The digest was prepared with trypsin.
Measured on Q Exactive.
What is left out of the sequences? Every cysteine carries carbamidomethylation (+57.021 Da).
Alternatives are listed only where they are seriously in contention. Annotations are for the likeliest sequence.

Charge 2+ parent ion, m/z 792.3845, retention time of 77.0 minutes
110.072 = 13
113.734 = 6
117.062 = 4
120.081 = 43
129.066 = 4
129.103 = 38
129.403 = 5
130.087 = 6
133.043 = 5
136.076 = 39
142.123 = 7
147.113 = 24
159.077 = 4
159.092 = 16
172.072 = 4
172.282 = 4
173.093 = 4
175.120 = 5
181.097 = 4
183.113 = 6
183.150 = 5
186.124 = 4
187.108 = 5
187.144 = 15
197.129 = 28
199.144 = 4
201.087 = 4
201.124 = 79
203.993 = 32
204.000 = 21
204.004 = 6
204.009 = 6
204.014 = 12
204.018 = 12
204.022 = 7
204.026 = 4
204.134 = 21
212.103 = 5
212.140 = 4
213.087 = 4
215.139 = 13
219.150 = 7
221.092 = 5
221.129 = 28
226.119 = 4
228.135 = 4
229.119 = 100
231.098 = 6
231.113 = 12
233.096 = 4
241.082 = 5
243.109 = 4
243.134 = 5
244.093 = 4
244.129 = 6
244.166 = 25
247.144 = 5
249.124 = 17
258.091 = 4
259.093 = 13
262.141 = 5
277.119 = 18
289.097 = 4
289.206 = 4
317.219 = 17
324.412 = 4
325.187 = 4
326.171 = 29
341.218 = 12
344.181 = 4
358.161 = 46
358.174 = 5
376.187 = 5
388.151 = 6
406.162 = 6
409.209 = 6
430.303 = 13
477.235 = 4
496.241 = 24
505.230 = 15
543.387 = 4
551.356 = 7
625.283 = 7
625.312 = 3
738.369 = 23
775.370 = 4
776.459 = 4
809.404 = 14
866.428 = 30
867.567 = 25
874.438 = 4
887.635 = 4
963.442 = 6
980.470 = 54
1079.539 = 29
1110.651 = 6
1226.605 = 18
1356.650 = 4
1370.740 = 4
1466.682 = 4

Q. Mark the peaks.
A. y1 +K (147.11), y2 +D (262.14), y3 +F (409.21), y4 +S (496.24), y5 +E (625.28), y6 +L (738.37), y7 +A (809.40), y8 +G (866.43), y9 +N (980.47), y10 +V (1079.54), y11 +F (1226.61), b2 +VE (229.12), b3 +E (358.16), b4 +F (505.23), b7 +VNG (775.37), y1-H2O (129.10), y1-NH3 (130.09), y2-H2O (244.13), y9-NH3 (963.44), y13-H2O (1466.68), a2 (201.12), a4 (477.24), internal-GA (129.07), internal-NG (172.07), internal-FV-CO (219.15), internal-EE-CO (231.10), internal-EE-H2O (241.08), internal-NGA (243.11), internal-LE (243.13), internal-FV (247.14), internal-EF-CO (249.12), internal-EE (259.09), internal-EF (277.12), internal-EFV-H2O (358.17), internal-EFV (376.19), internal-EEF-H2O (388.15), internal-EEF (406.16), imm F (120.08)

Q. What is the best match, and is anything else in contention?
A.
1. VEEFVNGALESFDK - 0.99
Likely interfering peptide: ITEMENPNLIILGK (2+), giving y2 (204.13), b2 (215.14), y3 (317.22), b3 (344.18), y4 (430.30), y5 (543.39), y8 (867.57), y10 (1110.65), y12 (1370.74)